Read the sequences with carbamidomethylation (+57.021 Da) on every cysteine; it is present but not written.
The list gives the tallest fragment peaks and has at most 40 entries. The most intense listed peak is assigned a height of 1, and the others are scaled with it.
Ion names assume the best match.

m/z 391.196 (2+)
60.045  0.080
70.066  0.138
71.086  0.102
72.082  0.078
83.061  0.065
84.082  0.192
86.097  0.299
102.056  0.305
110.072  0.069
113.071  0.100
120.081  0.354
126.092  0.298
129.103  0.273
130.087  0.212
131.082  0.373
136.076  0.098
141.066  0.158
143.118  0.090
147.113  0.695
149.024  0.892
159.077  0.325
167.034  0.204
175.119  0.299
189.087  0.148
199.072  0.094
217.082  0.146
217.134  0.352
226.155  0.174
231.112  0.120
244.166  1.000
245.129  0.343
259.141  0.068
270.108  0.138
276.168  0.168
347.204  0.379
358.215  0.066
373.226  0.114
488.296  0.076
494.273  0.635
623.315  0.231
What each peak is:
* 60.045 = S immonium
* 102.056 = E immonium
* 120.081 = F immonium
* 131.082 = a2
* 141.066 = b2-18
* 159.077 = b2
* 175.119 = y1
* 259.141 = y2-17
* 270.108 = b3-18
* 276.168 = y2
* 347.204 = y3
* 494.273 = y4
* 623.315 = y5
Best match: ASEFATR (very high, 99%)
Modified residues: none
Chemical formula: C33H52N10O12
Monoisotopic mass: 780.3766 Da
Bond coverage: 5 of 6
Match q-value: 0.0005
Protein match: 60S ribosomal protein L31 (Esi_0141_0063, D8LF70)
Precursor neutral mass: 780.377 Da

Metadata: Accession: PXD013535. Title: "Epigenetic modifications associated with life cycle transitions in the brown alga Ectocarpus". Sample species: Ectocarpus siliculosus. Sample conditions: strain: Ec32; material: histones from isolated nuclei; extract: acid-extracted histones, SDS-PAGE gel band, protease digest. The proteins were cleaved with trypsin. Acquisition details: instrument Q Exactive HF-X, fragmentation HCD.